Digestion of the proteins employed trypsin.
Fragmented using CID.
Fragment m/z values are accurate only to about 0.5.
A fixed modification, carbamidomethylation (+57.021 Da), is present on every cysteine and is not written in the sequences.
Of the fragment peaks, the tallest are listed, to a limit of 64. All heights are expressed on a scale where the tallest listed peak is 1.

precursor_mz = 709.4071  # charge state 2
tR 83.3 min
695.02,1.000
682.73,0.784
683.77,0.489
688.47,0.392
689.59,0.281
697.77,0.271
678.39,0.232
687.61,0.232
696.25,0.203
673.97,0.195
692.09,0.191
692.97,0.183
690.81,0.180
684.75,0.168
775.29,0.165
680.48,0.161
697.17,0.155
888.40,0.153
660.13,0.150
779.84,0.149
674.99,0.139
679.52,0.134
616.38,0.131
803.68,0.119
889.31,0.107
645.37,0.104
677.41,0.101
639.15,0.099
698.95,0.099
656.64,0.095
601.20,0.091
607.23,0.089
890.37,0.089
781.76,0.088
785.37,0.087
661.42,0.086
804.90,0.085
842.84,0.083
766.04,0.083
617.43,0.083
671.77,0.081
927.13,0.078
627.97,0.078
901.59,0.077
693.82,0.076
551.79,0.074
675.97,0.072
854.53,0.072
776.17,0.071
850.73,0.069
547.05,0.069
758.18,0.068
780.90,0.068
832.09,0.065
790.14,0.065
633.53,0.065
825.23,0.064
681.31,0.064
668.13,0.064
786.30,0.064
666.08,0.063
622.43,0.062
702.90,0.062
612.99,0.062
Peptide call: SVETLLDLIMKR
Assignment confidence: 90%
Mods: none
Formula: C62H112N16O19S
Calculated mass: 1416.8010 Da
Mass error: -1.0 ppm
Intensity explained: 7%
Backbone bonds with an ion: 3 of 11
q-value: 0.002
Observed mass: 1416.800 Da
Order taken from the database: S1-L5, L8-R12
Peak identities: y5 at 660.13; y6 at 775.29; y6 isotope at 776.17; y7 at 888.40; y7 isotope at 889.31